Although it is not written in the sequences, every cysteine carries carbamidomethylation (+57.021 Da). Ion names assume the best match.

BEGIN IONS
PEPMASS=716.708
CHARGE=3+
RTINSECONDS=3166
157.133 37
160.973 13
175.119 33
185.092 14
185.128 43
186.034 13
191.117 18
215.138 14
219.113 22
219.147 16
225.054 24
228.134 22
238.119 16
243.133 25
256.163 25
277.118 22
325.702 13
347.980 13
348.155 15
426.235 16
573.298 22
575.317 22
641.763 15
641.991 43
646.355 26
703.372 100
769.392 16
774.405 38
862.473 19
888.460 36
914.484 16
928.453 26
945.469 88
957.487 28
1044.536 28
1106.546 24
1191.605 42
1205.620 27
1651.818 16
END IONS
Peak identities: 157.133 -> a2; 175.119 -> y1; 185.092 -> int. PS; 185.128 -> b2; 191.117 -> int. AF-CO; 215.138 -> int. LE-CO; 219.113 -> int. AF; 243.133 -> int. LE; 256.163 -> b3; 277.118 -> int. FE; 348.155 -> int. AFE; 426.235 -> int. PSAGI; 573.298 -> int. PSAGIF; 575.317 -> y5; 646.355 -> y6; 703.372 -> y7; 769.392 -> b8-H2O; 774.405 -> y8; 888.460 -> y9; 928.453 -> y10-NH3; 945.469 -> y10; 957.487 -> b10; 1044.536 -> y11; 1191.605 -> y12
Likeliest peptide: ALAFEPSAGIFVGNAGATGLER, 0.99
Modified residues: none | Theoretical neutral mass: 2147.1011 Da | Matched intensity: 72% | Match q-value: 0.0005 | Precursor neutral mass: 2147.102 Da | Order not fixed by the main ion series: A1-L2, F4-I10, T18-E21

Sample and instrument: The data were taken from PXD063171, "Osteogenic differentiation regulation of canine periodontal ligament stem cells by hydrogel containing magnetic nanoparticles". Taxonomy: Canis lupus lupus. Conditions of this sample: material: periodontal ligament stem cells. Proteins were cut into peptides with trypsin. Mass spectrometer: Q Exactive.